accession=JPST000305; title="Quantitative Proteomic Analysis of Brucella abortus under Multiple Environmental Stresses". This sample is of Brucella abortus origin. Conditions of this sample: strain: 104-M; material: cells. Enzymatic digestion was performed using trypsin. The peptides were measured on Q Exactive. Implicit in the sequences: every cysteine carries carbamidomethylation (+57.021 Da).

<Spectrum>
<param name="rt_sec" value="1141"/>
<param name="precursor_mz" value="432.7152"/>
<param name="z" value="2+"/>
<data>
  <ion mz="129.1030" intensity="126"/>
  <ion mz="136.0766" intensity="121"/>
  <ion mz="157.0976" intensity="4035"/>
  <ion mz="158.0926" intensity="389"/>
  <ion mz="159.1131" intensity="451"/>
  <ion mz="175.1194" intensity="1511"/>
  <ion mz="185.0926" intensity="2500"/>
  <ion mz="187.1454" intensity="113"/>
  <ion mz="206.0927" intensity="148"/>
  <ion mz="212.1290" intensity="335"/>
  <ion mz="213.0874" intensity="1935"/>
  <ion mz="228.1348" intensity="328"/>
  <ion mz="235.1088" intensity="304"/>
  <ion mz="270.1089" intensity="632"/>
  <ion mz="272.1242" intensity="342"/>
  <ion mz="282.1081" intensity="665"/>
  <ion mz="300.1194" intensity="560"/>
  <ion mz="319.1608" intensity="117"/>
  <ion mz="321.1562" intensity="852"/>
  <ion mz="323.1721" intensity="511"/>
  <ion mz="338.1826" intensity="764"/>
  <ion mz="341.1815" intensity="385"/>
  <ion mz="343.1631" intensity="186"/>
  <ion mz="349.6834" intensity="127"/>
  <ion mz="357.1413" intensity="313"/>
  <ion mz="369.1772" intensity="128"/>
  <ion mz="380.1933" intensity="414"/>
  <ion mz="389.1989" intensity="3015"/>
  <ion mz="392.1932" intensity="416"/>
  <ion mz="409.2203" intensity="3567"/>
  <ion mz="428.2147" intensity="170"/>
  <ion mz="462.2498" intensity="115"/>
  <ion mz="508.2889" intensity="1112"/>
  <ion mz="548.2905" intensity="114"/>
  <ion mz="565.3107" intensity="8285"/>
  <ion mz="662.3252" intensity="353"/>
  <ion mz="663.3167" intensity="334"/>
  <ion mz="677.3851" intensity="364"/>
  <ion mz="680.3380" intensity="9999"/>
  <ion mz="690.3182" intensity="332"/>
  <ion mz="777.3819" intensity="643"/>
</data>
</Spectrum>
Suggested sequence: SPDGVAYR (secure)
Mods: none | Formula: C37H57N11O13 | Monoisotopic mass: 863.4137 Da | Precursor mass error: +2.4 ppm | Bonds covered: 7 of 7 | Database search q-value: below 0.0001 | Source protein: Alkyl hydroperoxide reductase C (ahpC, Q578J3) | Protein's organism: Brucella abortus
Marked peaks:
- y1 +R, 175.1194
- y2 +Y, 338.1826
- y3 +A, 409.2203
- y4 +V, 508.2889
- y5 +G, 565.3107
- y6 +D, 680.3380
- y7²⁺ +P, 389.1989
- b2 +SP, 185.0926
- b3 +D, 300.1194
- b4 +G, 357.1413
- y1-NH3, 158.0926
- y2-NH3, 321.1562
- y3-NH3, 392.1932
- y6-H2O, 662.3252
- y6-NH3, 663.3167
- y7-H2O²⁺, 380.1933
- b3-H2O, 282.1081
- a2, 157.0976
- a3, 272.1242
- int. PD, 213.0874
- int. GVA, 228.1348
- int. AY, 235.1088
- int. PDG, 270.1089
- int. DGVA, 343.1631
- int. PDGV, 369.1772
- immonium Y, 136.0766